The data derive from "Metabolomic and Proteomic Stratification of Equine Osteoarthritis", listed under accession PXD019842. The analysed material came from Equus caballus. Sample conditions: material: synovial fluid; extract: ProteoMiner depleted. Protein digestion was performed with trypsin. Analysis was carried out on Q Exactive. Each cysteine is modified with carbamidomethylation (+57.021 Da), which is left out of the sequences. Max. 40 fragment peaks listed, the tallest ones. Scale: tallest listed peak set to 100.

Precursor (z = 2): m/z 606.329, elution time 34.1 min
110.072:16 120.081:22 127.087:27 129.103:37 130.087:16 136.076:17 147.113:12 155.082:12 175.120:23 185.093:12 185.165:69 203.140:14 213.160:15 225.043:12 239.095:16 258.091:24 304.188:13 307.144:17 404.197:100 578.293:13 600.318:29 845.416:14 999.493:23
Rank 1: IVGPSGTPVPCK
Assignment confidence: very strong
PTMs: only the fixed ones
Molecular formula: C53H90N14O16S
Intensity explained: 74%
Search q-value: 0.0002
Protein match: Filamin A (FLNA, F7BH02)
Protein's organism: Equus caballus
Annotated peaks: int GP-CO 127.087, y1-H2O 129.103, y1-NH3 130.087, y1 147.113, int GP 155.082, int PS 185.093, a2 185.165, b2 213.160, int PC 258.091, y2 307.144, y3 404.197, y5 600.318, y8 845.416, y10 999.493